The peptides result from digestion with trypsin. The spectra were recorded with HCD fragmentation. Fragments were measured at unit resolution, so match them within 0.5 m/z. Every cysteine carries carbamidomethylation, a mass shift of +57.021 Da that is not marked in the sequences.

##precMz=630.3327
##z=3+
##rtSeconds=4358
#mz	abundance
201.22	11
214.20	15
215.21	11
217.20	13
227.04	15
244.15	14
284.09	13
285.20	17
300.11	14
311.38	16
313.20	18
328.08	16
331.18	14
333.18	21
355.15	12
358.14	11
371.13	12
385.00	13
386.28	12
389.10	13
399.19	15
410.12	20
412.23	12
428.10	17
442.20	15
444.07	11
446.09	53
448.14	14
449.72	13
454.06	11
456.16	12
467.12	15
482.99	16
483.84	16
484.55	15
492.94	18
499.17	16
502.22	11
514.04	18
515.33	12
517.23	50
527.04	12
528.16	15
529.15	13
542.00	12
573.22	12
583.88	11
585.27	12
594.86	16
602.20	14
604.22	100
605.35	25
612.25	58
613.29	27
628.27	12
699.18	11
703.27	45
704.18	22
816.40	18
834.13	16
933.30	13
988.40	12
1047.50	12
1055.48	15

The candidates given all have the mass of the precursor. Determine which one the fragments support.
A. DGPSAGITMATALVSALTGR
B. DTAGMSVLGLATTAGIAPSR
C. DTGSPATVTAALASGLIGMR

The answer is A. Matched fragment ions of the b and y series: 10 for A, 4 for B and 3 for C.

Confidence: very strong
Interpreted peaks: 333.18: y3; 410.12: b5-H2O; 428.10: b5; 446.09: y4; 467.12: b6-H2O; 517.23: y5; 604.22: y6; 605.35: y6 iso1; 699.18: b8; 703.27: y7; 704.18: y7 iso1; 816.40: y8